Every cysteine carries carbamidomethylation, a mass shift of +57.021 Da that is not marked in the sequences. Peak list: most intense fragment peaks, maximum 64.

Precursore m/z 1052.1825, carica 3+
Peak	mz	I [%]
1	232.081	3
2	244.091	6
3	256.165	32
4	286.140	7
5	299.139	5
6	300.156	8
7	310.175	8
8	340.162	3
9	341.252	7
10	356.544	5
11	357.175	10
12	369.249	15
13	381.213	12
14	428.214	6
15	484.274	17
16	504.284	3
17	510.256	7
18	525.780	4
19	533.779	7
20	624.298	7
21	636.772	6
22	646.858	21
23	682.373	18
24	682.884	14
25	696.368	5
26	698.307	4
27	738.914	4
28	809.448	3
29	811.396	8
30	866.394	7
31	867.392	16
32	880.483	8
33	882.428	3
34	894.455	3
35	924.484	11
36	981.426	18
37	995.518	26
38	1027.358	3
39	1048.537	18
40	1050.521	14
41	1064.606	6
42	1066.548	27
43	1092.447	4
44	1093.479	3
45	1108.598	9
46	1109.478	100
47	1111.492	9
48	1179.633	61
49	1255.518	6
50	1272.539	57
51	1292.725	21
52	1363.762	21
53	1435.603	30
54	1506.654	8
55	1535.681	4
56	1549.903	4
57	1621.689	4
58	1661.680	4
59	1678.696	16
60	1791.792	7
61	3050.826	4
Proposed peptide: ALAIDPQNATALLAIGDAYYGAN(deam)NQNEAYK
Match confidence: low, 50%
Also possible: ALAIDPQNATALLAIGDAYYGANN(deam)QNEAYK [very low, 35%]; ALAIDPQNATALLAIGDAYYGANNQ(deam)NEAYK [very low, 15%]
Source protein: Tetratricopeptide repeat-containing protein (SAMN05444388_1117, A0A1M5T6F1); Location: 150-179; Organism: Flavobacterium johnsoniae; Observed mass: 3153.526 Da
Fragment matches for the leading candidate:
244.09 int(NE)
256.17 b3
286.14 int(IGD)
300.16 int(AID)
310.18 y2
340.16 int(PQN)
341.25 a4
357.18 int(AIGD)
369.25 b4
381.21 y3
484.27 b5
510.26 y4
624.30 y5
636.77 y11++
866.39 y7
894.46 b9
981.43 y8
995.52 b10
1048.54 b11-H2O
1066.55 b11
1092.45 y10-NH3
1109.48 y10
1179.63 b12
1255.52 y11-NH3
1272.54 y11
1292.73 b13
1363.76 b14
1435.60 y12
1506.65 y13
1621.69 y14
1661.68 y15-NH3
1678.70 y15
1791.79 y16

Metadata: The sample was taken from Flavobacterium johnsoniae. Cells cross-linked with DSSO, lysed in DDM, anti-GFP agarose pull-down, short SDS-PAGE stacking, in-gel trypsin digest; nanoLC C18 50 cm, Q Exactive Plus, data-dependent top-10 HCD, label-free quantification. Experimental condition: strain: CJ1827 (streptomycin-resistant derivative of ATCC 17061); material: cell lysate; medium: Casitone Yeast Extract (CYE); extract: anti-GFP co-immunoprecipitation after DSSO cross-linking. Digestion enzyme: trypsin. Acquisition instrument: Q Exactive Plus. Note that fragments of known charge are reported as if singly charged.